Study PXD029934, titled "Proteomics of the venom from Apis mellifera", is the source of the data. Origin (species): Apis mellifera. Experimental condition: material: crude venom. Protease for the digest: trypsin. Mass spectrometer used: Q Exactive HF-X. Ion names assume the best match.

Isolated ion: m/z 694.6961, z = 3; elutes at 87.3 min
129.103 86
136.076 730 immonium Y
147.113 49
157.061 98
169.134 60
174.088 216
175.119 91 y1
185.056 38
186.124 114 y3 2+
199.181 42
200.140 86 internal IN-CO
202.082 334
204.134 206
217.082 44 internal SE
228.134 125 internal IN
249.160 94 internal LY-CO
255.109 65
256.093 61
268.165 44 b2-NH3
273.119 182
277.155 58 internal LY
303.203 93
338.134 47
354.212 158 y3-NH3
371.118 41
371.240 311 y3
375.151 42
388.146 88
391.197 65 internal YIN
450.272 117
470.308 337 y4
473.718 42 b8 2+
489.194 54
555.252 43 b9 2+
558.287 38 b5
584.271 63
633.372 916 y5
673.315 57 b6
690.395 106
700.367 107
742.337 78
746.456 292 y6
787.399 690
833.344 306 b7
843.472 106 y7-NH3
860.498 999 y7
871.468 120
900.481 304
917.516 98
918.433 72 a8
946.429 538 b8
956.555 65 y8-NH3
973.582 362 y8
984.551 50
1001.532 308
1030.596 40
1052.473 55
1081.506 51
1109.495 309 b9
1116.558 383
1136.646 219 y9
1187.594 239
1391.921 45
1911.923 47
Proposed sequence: VK(+57.02)GSEDC(+57.02)LYINIYVPVR, probability 45%; else VKGSE(+57.02)DC(+57.02)LYINIYVPVR, probability 10%; else (+57.02)-VKGSEDC(+57.02)LYINIYVPVR, probability 10%
Observed mass: 2081.066 Da